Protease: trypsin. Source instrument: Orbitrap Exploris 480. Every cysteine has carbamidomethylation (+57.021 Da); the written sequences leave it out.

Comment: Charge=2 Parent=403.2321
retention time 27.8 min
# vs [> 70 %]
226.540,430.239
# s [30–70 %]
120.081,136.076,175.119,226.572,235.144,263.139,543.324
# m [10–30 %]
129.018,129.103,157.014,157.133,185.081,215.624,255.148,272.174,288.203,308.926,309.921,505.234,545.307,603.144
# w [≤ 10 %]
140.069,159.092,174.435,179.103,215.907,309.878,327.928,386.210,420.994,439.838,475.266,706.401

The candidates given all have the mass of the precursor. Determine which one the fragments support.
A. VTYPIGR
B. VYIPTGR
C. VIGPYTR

Candidate B. Ion matches (b and y): 2 for A, 5 for B and 2 for C.

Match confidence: fairly high
Matched peaks: 136.076 is immonium Y; 175.119 is y1+; 215.624 is y4++; 235.144 is a2+; 263.139 is b2+; 430.239 is y4+; 543.324 is y5+